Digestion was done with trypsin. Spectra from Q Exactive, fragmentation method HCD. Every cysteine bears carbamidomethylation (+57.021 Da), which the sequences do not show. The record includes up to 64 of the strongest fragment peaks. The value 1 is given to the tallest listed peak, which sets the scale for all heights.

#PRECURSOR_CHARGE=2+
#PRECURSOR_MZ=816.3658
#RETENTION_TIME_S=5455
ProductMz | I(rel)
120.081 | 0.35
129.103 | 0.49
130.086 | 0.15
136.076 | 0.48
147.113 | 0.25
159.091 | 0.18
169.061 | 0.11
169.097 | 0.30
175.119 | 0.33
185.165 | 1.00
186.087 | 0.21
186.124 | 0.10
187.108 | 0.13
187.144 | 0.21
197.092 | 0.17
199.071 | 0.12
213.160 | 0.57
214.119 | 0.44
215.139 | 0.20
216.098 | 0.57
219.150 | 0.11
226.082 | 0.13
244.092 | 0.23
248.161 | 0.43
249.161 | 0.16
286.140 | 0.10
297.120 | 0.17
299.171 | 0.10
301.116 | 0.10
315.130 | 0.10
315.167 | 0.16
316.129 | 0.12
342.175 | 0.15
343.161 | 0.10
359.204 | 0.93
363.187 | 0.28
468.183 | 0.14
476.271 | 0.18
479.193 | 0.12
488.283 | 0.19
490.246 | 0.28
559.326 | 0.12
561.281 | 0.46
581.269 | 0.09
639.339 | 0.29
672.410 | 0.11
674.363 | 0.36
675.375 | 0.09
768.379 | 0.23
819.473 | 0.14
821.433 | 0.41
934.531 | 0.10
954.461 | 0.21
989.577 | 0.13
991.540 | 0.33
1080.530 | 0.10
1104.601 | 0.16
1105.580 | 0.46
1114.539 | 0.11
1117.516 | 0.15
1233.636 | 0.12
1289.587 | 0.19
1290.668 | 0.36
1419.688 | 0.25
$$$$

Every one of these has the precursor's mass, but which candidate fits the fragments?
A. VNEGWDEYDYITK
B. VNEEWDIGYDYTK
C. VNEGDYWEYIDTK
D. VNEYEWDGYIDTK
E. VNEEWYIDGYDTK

C, which is VNEGDYWEYIDTK.

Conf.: secure, 99%
Peak assignments: y1-H2O (129.10), y1-NH3 (130.09), Imm-Y (136.08), y1 (147.11), Imm-W (159.09), a2 (186.12), b2-NH3 (197.09), b2 (214.12), y2 (248.16), NEG internal (301.12), a3 (315.17), b3 (343.16), y3 (363.19), y4 (476.27), YWE internal (479.19), y5 (639.34), y6 (768.38), y7 (954.46), y8 (1117.52), y10 (1289.59)
Apparently also in the isolation window: VIEGQNGLFIAMPSR/2 at m/z 816.43, with y1 (175.12), b2 (213.16), y3 (359.20), y4 (490.25), y5 (561.28), y6 (674.36), y7 (821.43), y9 (991.54), y10 (1105.58), y11 (1233.64), y12 (1290.67)